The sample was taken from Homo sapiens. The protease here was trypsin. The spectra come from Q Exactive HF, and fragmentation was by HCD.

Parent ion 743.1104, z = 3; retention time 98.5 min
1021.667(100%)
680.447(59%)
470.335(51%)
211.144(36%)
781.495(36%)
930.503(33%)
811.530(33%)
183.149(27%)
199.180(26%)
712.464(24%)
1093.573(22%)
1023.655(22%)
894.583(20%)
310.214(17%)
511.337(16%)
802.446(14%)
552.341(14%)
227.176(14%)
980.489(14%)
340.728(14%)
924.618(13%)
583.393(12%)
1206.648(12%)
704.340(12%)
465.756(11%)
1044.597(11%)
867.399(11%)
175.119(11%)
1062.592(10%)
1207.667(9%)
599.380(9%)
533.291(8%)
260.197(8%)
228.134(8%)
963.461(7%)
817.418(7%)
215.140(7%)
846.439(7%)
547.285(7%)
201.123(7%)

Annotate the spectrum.
260.197: y2 +IK, 470.335: y4 +PL, 599.380: y5 +E, 712.464: y6 +I, 811.530: y7 +V, 924.618: y8 +L, 1021.667: y9 +P, 511.337: y9++, 227.176: b2 +IL, 802.446: b7, 930.503: b8 +Q, 465.756: b8++, 1093.573: b9 +Y, 547.285: b9++, 1206.648: b10 +L, 199.180: a2, 183.149: internal-LP-CO, 211.144: internal-LP, 310.214: internal-PLV, 552.341: internal-PLVIE

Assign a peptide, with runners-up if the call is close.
{"ILGKDFQQYLPLVIEPLIK": "99%"}

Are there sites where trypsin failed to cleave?
Missed cleavages: 1; C-terminal to K4.

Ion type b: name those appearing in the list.
b2, b7, b8, b9 and b10.